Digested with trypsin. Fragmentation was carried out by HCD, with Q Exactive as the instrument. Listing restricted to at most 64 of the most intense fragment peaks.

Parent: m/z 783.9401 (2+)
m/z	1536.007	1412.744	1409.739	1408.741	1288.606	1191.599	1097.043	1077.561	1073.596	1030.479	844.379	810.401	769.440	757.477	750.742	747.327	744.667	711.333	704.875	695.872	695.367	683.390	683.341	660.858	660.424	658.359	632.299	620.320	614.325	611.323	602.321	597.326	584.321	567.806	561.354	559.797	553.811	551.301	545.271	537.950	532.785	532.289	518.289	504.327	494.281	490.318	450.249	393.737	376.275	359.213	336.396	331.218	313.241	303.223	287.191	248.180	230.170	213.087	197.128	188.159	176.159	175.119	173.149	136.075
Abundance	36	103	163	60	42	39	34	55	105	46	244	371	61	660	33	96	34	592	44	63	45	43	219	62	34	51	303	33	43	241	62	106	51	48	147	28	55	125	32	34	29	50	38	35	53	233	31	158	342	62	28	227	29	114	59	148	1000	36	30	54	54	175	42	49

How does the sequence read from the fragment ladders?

The neutral mass calculated from the precursor m/z 783.9401 and charge 2+ is 1565.866 Da.

y ladder from the C-terminus, baseline water + proton = 19.018:
y1 376.275: +357.257 = K(+229.16)
y2 490.318: +114.043 = N
y3 561.354: +71.036 = A
y4 660.424: +99.070 = V
y5 757.477: +97.053 = P
y ion 1073.596: +316.119 = possibly C(+57.02) + R (order not shown)
Gap between the last y ion and the whole peptide (MH+): 493.28 = possibly T + Y, after taking off the terminal +229.16 (order not shown)

b series | from N-terminus | start H+ (1.007):
b1 331.218: +330.211 = T with the terminal +229.16
b2 494.281: +163.063 = Y
b3 551.301: +57.020 = G
b4 711.333: +160.032 = C(+57.02)
b5 810.401: +99.068 = V
b ion 1077.561: +267.160 = an unassigned stretch
b ion 1191.599: +114.038 = N
Taking water and the last b ion from MH+ leaves 357.26 = K(+229.16)

The matching peptide is [+229.1629]-TYGC[+57.0215]VPVANK[+229.1629]; 1565.864 Da is its calculated mass.

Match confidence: 99%
Fragment ions:
230.170: tag ion
757.477: y5
711.333: b4
810.401: b5
376.275: y1
490.318: y2
331.218: b1
683.341: a4
561.354: y3
551.301: b3
303.223: a1
1073.596: y8
1077.561: b8
494.281: b2
136.075: immonium Y
1191.599: b9
660.424: y4
197.128: internal VP